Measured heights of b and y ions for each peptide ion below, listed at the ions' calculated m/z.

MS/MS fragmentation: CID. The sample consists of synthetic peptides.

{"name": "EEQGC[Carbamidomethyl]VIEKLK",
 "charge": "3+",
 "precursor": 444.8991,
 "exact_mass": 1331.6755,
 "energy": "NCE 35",
 "x": [147.1128,194.6496,259.0925,259.1708,260.1969,315.7129,365.2471,387.1510,388.2918,444.1725,473.7731,517.3344,537.2502,537.8024,593.7922,602.3237,604.2031,630.4185,703.2715,729.4869,889.5176,945.3982,946.5390],
 "h": [11,1,8,8,8,26,57,2,8,1,999,8,2,132,5,5,4,17,2,1,1,1,1],
 "ion": ["y1","y3 2+","b2","y4 2+","y2","y5 2+","y6 2+","b3","y3","b4","y8 2+","y4","b9 2+","y9 2+","b10 2+","y10 2+","b5","y5","b6","y6","y7","b8","y8"]}

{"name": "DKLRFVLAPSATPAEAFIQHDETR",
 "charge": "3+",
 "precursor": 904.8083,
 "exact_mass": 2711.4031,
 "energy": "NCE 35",
 "x": [257.1608,276.1666,329.1512,330.6950,357.2133,380.2292,393.1805,405.2092,436.7713,449.7225,472.2898,513.3143,520.2361,523.2567,558.7753,564.3322,599.8508,623.2966,650.3746,657.2951,660.3828,698.9010,707.3415,734.4196,757.8654,759.4512,785.3536,793.3839,798.9409,834.4594,836.8999,872.5353,885.4263,898.4377,907.9936,920.9448,943.5724,964.5356,977.4869,1027.0211,1028.5649,1040.6251,1045.5061,1097.0944,1100.5553,1116.5432,1127.6571,1154.6079,1178.6058,1198.6942,1219.1292,1235.1478,1245.5858,1269.6530,1299.7419,1316.6229,1396.7947,1413.6757,1467.8318,1514.7234,1585.7605,1596.8744,1667.9115,1672.7925,1769.8453,1814.9800,1840.8824,1928.0640,1953.9664],
 "h": [4,112,29,1,49,10,28,144,18,28,36,46,159,84,122,38,84,55,225,507,28,111,999,57,174,89,586,43,173,270,57,506,400,211,25,32,583,116,45,43,235,50,528,232,65,414,49,361,22,169,269,31,191,82,457,125,38,717,29,53,15,55,25,18,11,12,3,11,1],
 "ion": ["b4 2+","y2","y5 2+","b5 2+","b3","b6 2+","y6 2+","y3","b7 2+","y7 2+","b8 2+","b4","y4","y8 2+","y9 2+","b10 2+","b11 2+","y10 2+","b12 2+","y5","b5","b13 2+","y12 2+","b14 2+","y13 2+","b6","y6","y14 2+","b15 2+","b16 2+","y15 2+","b7","y16 2+","y7","b17 2+","y17 2+","b8","b18 2+","y18 2+","y19 2+","b19 2+","b9","y8","b20 2+","y20 2+","y9","b10","b21 2+","y21 2+","b11","b22 2+","y22 2+","y10","b23 2+","b12","y11","b13","y12","b14","y13","y14","b15","b16","y15","y16","b17","y17","b18","y18"]}

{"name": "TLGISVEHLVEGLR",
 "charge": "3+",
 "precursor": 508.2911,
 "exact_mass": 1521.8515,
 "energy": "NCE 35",
 "x": [173.1159,175.1190,215.1390,237.6372,272.1605,287.1714,288.2030,345.2245,385.2445,412.2429,419.2269,472.2766,474.2671,475.7689,476.7642,525.3031,526.2984,569.8144,573.3355,589.8244,618.3351,626.3564,654.8671,686.4196,700.3876,711.4092,823.4785,837.4465,950.5306,952.5211,1049.5990,1138.6215],
 "h": [1,1,70,1,16,1,1,6,20,3,1,3,12,4,9,7,13,93,6,3,1,16,999,3,1,11,2,1,1,1,1,1],
 "ion": ["y3 2+","y1","b2","y4 2+","b3","y5 2+","y2","y3","b4","y7 2+","b8 2+","b5","y4","b9 2+","y8 2+","b10 2+","y9 2+","y10 2+","y5","b11 2+","b12 2+","y11 2+","y12 2+","y6","b7","y13 2+","y7","b8","b9","y8","b10","y10"]}

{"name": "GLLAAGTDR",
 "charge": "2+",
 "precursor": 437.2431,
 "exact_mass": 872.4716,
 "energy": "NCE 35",
 "x": [171.1128,175.1190,260.1297,284.1969,290.1459,295.6483,352.1903,355.2340,391.1936,408.7323,426.2711,448.2150,483.2926,519.2521,584.3402,590.2892,699.3672,703.3734,816.4574],
 "h": [80,47,3,345,34,4,473,416,94,30,829,999,83,631,20,524,37,205,1],
 "ion": ["b2","y1","y5 2+","b3","y2","y6 2+","y7 2+","b4","y3","y8 2+","b5","y4","b6","y5","b7","y6","b8","y7","y8"]}

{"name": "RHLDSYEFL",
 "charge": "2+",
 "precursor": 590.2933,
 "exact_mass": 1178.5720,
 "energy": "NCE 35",
 "x": [279.1703,294.1673,305.1588,386.6905,407.2514,408.2129,451.2118,512.2427,522.2783,524.7460,571.2762,609.3104,658.3083,772.3737,773.3352,886.4193,901.4163,1023.4782,1048.4846],
 "h": [144,23,6,12,43,19,264,15,53,999,14,30,7,86,35,12,427,3,63],
 "ion": ["y2","b2","b5 2+","b6 2+","b3","y3","b7 2+","y8 2+","b4","b8 2+","y4","b5","y5","b6","y6","y7","b7","y8","b8"]}

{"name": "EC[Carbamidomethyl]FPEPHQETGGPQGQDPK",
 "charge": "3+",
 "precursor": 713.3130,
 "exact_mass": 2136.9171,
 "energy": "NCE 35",
 "x": [244.1292,244.1656,290.0805,359.1925,385.1956,413.7063,437.1489,442.2170,449.1816,487.2511,492.7409,513.2109,534.2017,544.2725,557.2622,621.2914,628.2560,656.7668,663.2443,672.3311,685.2775,689.8209,733.8039,738.3473,760.2971,769.3839,797.8332,802.8686,826.3439,826.4053,851.3950,883.4268,890.3732,897.3560,924.9292,947.8867,984.4745,996.4130,1025.4146,1113.5171,1154.4572,1241.5757,1255.5048,1312.5262,1369.5477],
 "h": [119,119,25,20,70,32,29,32,1,7,25,3,1,56,6,10,7,5,37,16,8,25,4,429,1,55,7,97,31,31,999,59,2,3,302,93,19,1,2,4,2,2,1,2,3],
 "ion": ["y4 2+","y2","b2","y3","y7 2+","y8 2+","b3","y9 2+","b7 2+","y4","y10 2+","b8 2+","b4","y5","y11 2+","y12 2+","b10 2+","b11 2+","b5","y6","b12 2+","y13 2+","b13 2+","y14 2+","b6","y7","b14 2+","y15 2+","b15 2+","y8","y16 2+","y9","b16 2+","b7","y17 2+","b17 2+","y10","b18 2+","b8","y11","b9","y12","b10","b11","b12"]}

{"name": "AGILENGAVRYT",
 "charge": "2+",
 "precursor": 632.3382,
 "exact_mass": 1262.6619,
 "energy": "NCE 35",
 "x": [242.1499,283.1288,355.2340,439.2299,455.2249,484.2766,491.2774,511.7669,538.2984,568.3090,572.8091,598.3195,609.3355,655.3409,666.3569,726.3781,780.3999,825.4465,909.4424,981.5476,1022.5266,1135.6106,1144.6110],
 "h": [102,255,113,999,6,134,520,215,328,90,979,104,219,24,326,96,530,459,482,689,175,2,24],
 "ion": ["b3","y2","b4","y3","y8 2+","b5","b10 2+","y9 2+","y4","y10 2+","b11 2+","b6","y5","b7","y6","b8","y7","b9","y8","b10","y9","y10","b11"]}

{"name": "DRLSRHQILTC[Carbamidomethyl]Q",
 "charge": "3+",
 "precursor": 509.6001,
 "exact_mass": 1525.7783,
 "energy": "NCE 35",
 "x": [147.0764,236.6293,272.1353,307.1071,314.6799,383.2094,385.2194,408.1548,447.2386,450.2238,472.2514,503.7807,521.2388,560.3227,571.7904,610.8466,628.3324,628.3525,634.3229,690.8619,706.3830,762.3815,765.4114,899.4404,1006.5541,1119.6382],
 "h": [40,1,13,72,5,22,2,87,41,3,12,154,20,344,2,247,10,10,32,999,1,5,1,1,1,1],
 "ion": ["y1","b4 2+","b2","y2","b5 2+","b6 2+","b3","y3","b7 2+","y7 2+","b4","b8 2+","y4","b9 2+","y9 2+","b10 2+","y10 2+","b5","y5","b11 2+","y11 2+","y6","b6","y7","b8","b9"]}

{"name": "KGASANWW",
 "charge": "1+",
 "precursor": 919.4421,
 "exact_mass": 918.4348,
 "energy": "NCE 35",
 "x": [257.1608,344.1928,391.1765,415.2299,505.2194,529.2729,576.2565,663.2885,715.3522,734.3256,791.3471],
 "h": [3,38,58,172,24,196,14,47,999,23,115],
 "ion": ["b3","b4","y2","b5","y3","b6","y4","y5","b7","y6","y7"]}

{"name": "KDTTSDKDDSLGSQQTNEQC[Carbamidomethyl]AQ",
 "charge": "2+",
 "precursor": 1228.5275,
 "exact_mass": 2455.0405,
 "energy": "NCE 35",
 "x": [378.1442,506.2028,533.2566,632.2886,635.2454,648.2835,749.2883,776.3785,850.3359,891.4054,904.8894,911.4085,962.4029,975.9298,978.3945,1006.4324,1039.9591,1093.4644,1106.9666,1119.9744,1155.4929,1164.4801,1193.4851,1206.5485,1250.5066,1263.5699,1350.6019,1363.5907,1450.6227,1478.6605,1565.6497,1606.7191,1680.6766,1707.7667,1808.7716,1821.8097,1923.7985,1950.8523],
 "h": [37,79,49,25,24,513,149,250,216,412,26,44,80,48,161,999,262,254,293,235,727,302,230,765,285,300,138,231,497,360,212,359,48,184,394,132,44,100],
 "ion": ["y3","y4","b5","b12 2+","y5","b6","y6","b7","y7","b8","y16 2+","b17 2+","y17 2+","b18 2+","y8","b9","b19 2+","b10","y20 2+","b20 2+","b21 2+","y21 2+","y10","b11","y11","b12","b13","y12","y13","b14","y14","b15","y15","b16","y16","b17","y17","b18"]}

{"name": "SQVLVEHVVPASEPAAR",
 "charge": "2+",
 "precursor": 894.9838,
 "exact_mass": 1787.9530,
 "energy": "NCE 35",
 "x": [315.1663,317.1932,414.2459,428.2504,449.2431,496.2822,527.3188,543.2885,567.3067,580.3271,630.3206,631.8280,656.3614,681.3622,701.3577,737.9042,772.4094,787.4385,793.4203,798.4105,807.9279,851.4678,897.4789,991.5571,996.5472,1088.6099,1133.6062,1159.6470,1246.6790,1262.6488,1361.7172,1375.7216,1472.7744,1474.8013,1543.8115,1573.8696,1614.8486],
 "h": [52,2,179,36,1,5,41,21,25,1,40,14,40,25,40,70,1,76,260,999,3,5,23,541,294,9,361,20,11,301,90,91,1,24,5,6,18],
 "ion": ["b3","y3","y4","b4","y9 2+","b9 2+","b5","y5","y11 2+","b11 2+","y6","y12 2+","b6","y13 2+","y7","y14 2+","b15 2+","y15 2+","b7","y8","b16 2+","y16 2+","y9","b9","y10","b10","y11","b11","b12","y12","y13","b13","b14","y14","b15","y15","b16"]}